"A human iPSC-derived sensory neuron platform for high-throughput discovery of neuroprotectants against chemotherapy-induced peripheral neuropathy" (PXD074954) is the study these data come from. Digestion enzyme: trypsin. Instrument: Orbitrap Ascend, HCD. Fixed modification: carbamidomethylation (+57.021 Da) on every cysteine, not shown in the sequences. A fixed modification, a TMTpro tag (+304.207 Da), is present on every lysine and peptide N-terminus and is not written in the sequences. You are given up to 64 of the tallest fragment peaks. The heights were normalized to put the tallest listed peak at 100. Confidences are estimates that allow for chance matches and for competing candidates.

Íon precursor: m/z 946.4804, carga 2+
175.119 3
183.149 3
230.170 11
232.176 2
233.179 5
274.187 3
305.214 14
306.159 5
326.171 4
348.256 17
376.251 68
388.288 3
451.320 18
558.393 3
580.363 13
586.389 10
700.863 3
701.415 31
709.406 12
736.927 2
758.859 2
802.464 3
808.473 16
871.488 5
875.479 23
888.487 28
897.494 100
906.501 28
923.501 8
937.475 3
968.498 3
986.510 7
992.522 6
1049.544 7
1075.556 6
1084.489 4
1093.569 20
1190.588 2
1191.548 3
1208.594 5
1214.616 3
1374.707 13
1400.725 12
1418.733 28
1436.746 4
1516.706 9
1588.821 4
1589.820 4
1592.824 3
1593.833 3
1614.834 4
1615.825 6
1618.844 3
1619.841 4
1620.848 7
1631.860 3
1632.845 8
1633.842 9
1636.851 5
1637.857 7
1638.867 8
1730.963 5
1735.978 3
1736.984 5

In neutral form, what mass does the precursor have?
Take the m/z, subtract 1.00728, multiply what remains by 2, and you get 1890.946 Da.

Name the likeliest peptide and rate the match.
APIDTS(ph)DVEEK (0.99)

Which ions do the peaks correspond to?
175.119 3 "?"
183.149 3 "?"
230.170 11 "?"
232.176 2 "?"
233.179 5 "?"
274.187 3 "?"
305.214 14 "intact tag"
306.159 5 "?"
326.171 4 "internal-PID"
348.256 17 "a1"
376.251 68 "b1"
388.288 3 "?"
451.320 18 "y1"
558.393 3 "a3"
580.363 13 "y2"
586.389 10 "b3"
700.863 3 "?"
701.415 31 "b4"
709.406 12 "y3"
736.927 2 "?"
758.859 2 "y10++"
802.464 3 "b5"
808.473 16 "y4"
871.488 5 "b6-H3PO4"
875.479 23 "?"
888.487 28 "?"
897.494 100 "p-H3PO4++"
906.501 28 "?"
923.501 8 "y5"
937.475 3 "p-H2O++"
968.498 3 "?"
986.510 7 "b7-H3PO4"
992.522 6 "y6-H3PO4"
1049.544 7 "?"
1075.556 6 "?"
1084.489 4 "b7"
1093.569 20 "y7-H3PO4"
1190.588 2 "?"
1191.548 3 "y7"
1208.594 5 "y8-H3PO4"
1214.616 3 "b9-H3PO4"
1374.707 13 "?"
1400.725 12 "?"
1418.733 28 "y10-H3PO4"
1436.746 4 "?"
1516.706 9 "y10"
1588.821 4 "?"
1589.820 4 "?"
1592.824 3 "?"
1593.833 3 "?"
1614.834 4 "?"
1615.825 6 "?"
1618.844 3 "?"
1619.841 4 "?"
1620.848 7 "?"
1631.860 3 "?"
1632.845 8 "?"
1633.842 9 "?"
1636.851 5 "?"
1637.857 7 "?"
1638.867 8 "?"
1730.963 5 "?"
1735.978 3 "?"
1736.984 5 "?"